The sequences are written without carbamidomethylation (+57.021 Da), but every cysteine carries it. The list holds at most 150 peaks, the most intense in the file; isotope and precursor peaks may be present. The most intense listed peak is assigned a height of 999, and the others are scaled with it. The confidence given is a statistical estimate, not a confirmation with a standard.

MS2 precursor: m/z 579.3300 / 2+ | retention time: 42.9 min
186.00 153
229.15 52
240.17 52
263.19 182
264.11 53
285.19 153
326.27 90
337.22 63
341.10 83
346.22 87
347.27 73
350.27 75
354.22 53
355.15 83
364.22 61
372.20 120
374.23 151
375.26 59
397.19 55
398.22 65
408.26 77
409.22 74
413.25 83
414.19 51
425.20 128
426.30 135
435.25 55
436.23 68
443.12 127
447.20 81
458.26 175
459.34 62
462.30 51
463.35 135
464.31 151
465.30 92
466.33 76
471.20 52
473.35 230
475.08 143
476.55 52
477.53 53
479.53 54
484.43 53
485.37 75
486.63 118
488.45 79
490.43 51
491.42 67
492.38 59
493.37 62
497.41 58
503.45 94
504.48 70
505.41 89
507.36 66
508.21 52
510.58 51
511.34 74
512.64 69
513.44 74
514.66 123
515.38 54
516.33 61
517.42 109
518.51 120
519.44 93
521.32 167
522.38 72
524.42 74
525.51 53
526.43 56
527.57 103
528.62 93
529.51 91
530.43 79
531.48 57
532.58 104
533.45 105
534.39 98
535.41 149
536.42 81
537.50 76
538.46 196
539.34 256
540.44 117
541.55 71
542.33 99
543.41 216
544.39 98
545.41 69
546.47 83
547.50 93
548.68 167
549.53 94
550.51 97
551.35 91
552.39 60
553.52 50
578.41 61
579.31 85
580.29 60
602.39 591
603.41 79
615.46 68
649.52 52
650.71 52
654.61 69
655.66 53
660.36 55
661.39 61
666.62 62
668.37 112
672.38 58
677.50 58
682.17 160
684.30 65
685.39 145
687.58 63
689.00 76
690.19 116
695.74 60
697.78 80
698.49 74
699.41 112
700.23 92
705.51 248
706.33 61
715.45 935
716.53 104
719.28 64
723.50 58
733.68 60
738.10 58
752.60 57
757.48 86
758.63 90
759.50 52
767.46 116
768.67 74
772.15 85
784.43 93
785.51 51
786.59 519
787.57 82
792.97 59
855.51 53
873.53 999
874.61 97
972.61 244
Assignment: ANVSAIEVNLK (99%)
Chemical formula: C50H88N14O17; Precursor error: +0.2 ppm; Explained intensity: 34%; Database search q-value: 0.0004; Species: Saccharomyces cerevisiae; Residues whose order the peaks leave open: A1-N2, N9-K11
Peaks accounted for:
ion	m/z
y8	873.53
y6	715.45
y5	602.39
y7	786.59
b6-NH3	539.34
y9	972.61
y4	473.35
b2	186.00
b3	285.19
y3	374.23
b7	685.39
b4	372.20
b6-NH3 iso1	540.44
b8-NH3	767.46
b7-NH3	668.37
y6 iso1	716.53
y8 iso1	874.61
b8	784.43
b4-NH3	355.15
y7 iso1	787.57
y5 iso1	603.41
b4-H2O	354.22
y8-H2O	855.51
b8 iso1	785.51

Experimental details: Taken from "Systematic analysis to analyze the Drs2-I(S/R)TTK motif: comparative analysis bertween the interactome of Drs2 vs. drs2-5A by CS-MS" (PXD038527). The sample is from Saccharomyces cerevisiae. Recorded for this sample: material: cells; treatment: DSSO crosslinking 2.5 mM; extract: GFP-Trap pull-down. Protein digestion was performed with trypsin. Acquisition details: instrument LTQ Orbitrap Velos, fragmentation CID. The fragment scans are low resolution (about ±0.5 m/z).